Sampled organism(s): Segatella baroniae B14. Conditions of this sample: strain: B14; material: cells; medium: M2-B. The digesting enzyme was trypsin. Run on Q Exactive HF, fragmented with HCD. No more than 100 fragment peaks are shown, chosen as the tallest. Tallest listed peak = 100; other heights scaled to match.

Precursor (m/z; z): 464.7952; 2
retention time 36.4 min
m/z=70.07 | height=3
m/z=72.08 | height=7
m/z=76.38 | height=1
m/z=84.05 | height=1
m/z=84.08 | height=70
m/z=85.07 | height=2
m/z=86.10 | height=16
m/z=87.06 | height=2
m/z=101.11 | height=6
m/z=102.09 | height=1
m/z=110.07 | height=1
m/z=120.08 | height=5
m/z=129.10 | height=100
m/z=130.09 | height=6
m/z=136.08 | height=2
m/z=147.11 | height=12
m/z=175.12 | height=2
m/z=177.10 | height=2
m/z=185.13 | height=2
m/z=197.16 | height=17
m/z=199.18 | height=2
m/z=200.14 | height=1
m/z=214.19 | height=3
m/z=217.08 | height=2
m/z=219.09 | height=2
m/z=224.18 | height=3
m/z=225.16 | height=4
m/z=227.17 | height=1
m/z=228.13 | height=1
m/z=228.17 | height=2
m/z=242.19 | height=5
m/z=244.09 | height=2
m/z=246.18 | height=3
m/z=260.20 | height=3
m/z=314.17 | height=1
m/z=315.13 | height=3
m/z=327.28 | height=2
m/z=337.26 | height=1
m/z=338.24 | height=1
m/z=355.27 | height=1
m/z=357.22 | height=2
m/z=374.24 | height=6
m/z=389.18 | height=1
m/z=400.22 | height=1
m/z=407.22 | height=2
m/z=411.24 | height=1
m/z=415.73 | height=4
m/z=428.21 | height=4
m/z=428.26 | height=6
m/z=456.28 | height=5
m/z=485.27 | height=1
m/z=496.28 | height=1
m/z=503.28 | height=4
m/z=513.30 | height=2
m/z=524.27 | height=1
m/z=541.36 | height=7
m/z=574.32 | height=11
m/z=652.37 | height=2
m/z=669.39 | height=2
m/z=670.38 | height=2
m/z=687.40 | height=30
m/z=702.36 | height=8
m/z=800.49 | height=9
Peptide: KILAENLK
Estimated probability: 0.99
PTMs: none
Molecular formula: C42H77N11O12
Explained intensity: 77%
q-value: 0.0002
Source protein: Large ribosomal subunit protein bL9 (rplI, D8DYP3)
Protein positions: 45-52
Precursor neutral mass: 927.576 Da
Peak identities: 147.11 [y(1)], 260.20 [y(2)], 374.24 [y(3)], 503.28 [y(4)], 574.32 [y(5)], 687.40 [y(6)], 800.49 [y(7)], 242.19 [b(2)], 355.27 [b(3)], 669.39 [b(6)], 129.10 [y(1)-H2O], 130.09 [y(1)-NH3], 357.22 [y(3)-NH3], 485.27 [y(4)-H2O], 670.38 [y(6)-NH3], 224.18 [b(2)-H2O], 225.16 [b(2)-NH3], 337.26 [b(3)-H2O], 338.24 [b(3)-NH3], 652.37 [b(6)-NH3], 101.11 [a(1)], 214.19 [a(2)], 327.28 [a(3)], 456.28 [precursor-NH3++], 314.17 [internal-LAE], 315.13 [internal-AEN], 428.21 [internal-LAEN], 84.05 [imm E-H2O], 84.08 [imm K-NH3], 86.10 [imm L/I], 87.06 [imm N]